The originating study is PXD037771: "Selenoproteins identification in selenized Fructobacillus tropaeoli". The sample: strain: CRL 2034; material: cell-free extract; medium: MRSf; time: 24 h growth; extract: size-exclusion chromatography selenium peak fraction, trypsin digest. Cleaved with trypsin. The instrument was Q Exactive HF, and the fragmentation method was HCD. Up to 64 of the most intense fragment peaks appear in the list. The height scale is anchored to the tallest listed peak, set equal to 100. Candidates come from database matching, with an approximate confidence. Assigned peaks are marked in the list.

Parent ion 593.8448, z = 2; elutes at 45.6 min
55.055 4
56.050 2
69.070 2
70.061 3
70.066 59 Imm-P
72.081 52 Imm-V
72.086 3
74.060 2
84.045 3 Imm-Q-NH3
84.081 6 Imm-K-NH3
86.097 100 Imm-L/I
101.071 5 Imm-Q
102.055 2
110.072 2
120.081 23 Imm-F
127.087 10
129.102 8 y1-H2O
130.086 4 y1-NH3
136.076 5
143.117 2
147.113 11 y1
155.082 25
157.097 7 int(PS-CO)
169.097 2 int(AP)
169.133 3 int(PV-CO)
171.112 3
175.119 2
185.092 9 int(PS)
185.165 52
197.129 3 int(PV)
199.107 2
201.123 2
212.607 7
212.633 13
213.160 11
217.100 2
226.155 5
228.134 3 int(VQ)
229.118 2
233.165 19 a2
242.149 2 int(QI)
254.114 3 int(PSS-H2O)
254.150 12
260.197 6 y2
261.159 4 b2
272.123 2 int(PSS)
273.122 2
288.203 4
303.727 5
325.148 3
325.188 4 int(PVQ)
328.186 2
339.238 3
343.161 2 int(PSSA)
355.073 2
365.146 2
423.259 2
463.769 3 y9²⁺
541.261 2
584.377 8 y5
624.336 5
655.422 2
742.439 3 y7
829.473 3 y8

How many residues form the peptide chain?
Peptide length = 11 residues.

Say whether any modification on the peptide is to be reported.
None to report.

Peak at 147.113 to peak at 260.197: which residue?
A gap of 113.084 fits leucine or isoleucine (L/I), residue mass 113.084.

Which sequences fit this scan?
FLPSSAPVQIK [0.99]